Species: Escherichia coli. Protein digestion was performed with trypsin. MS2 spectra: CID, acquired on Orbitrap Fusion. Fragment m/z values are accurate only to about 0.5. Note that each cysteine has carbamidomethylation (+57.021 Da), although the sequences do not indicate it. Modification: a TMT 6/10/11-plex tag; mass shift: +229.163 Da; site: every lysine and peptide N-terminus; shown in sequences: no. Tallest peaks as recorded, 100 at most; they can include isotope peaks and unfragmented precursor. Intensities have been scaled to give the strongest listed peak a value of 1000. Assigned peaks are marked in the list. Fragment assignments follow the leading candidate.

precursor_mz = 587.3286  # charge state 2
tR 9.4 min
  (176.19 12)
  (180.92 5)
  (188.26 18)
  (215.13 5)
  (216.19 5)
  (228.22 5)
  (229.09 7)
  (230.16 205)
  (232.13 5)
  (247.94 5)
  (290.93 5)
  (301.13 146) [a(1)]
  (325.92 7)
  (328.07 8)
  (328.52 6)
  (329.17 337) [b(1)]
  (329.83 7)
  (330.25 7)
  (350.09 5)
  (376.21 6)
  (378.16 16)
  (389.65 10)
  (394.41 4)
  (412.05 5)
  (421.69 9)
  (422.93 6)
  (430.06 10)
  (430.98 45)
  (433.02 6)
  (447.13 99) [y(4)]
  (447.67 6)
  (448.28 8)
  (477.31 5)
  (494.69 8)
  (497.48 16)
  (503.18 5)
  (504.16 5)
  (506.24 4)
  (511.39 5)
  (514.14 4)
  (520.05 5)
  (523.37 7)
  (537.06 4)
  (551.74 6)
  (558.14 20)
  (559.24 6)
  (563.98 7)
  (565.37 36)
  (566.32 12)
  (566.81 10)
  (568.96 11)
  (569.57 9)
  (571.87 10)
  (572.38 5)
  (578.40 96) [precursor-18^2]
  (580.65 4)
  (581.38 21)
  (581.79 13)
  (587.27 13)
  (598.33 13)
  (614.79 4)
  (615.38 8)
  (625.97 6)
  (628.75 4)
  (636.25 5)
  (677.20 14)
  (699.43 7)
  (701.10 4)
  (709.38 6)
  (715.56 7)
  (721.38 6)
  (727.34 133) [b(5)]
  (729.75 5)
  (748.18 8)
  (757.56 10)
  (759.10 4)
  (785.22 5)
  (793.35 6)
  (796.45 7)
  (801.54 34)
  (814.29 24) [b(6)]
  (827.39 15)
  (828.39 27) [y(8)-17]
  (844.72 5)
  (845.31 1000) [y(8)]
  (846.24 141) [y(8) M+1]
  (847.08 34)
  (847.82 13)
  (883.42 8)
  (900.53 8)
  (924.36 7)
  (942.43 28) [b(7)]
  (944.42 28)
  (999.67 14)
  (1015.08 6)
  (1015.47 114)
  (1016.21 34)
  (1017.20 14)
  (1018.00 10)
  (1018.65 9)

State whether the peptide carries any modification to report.
No.

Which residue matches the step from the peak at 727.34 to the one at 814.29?
Spacing 86.95 -> serine (S), residue mass 87.03.

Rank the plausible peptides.
VPATESQGR
Reliability: 99%
Other contenders: none in contention

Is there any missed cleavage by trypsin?
No missed cleavages.

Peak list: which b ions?
b1, b5, b6 and b7.